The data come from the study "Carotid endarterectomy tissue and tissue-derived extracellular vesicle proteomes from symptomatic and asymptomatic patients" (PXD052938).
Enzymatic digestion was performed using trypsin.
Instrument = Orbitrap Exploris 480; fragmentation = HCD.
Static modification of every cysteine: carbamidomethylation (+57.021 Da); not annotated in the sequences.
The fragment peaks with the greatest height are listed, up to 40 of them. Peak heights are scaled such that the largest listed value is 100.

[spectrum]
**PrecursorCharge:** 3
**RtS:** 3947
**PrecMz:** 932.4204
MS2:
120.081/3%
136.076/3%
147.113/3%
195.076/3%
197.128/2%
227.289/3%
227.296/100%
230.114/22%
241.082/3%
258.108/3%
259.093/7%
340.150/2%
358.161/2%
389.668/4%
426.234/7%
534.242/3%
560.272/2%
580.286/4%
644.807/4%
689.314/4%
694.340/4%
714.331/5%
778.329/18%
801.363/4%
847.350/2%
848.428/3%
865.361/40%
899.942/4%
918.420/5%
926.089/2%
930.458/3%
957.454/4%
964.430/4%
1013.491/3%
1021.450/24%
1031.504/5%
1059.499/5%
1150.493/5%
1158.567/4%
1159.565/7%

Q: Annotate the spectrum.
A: y1 +K = 147.11, y4 +EEE = 534.24, y6 +PM(+15.99) = 778.33, y6^2 = 389.67, y7 +S = 865.36, y8 +V = 964.43, y9 +G = 1021.45, y10 +E = 1150.49, b2 +TQ = 230.11, b4 +PV = 426.23, b8 = 918.42, b9 +I = 1031.50, b10 +Q = 1159.57, y6-CH4SO = 714.33, y7-CH4SO = 801.36, y7-H2O = 847.35, y9-CH4SO = 957.45, b9-H2O = 1013.49, internal PV = 197.13, internal EE-H2O = 241.08, internal QE = 258.11, internal EE = 259.09, internal DEI-H2O = 340.15, internal DEI = 358.16, internal PVTFD = 560.27, internal PVTFDE = 689.31, F immonium = 120.08

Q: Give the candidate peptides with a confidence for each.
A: TQPVTFDEIQEVEEEGVSPM(+15.99)EEEK
How sure: 99%

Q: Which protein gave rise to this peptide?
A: Uncharacterized protein C11orf96 (C11orf96, Q7Z7L8), residues 55 to 78.

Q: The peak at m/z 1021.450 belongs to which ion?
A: That's y9 at m/z 1021.450, in other words the last 9 residues (GVSPMEEEK), charge 1+.

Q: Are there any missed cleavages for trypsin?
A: There are none.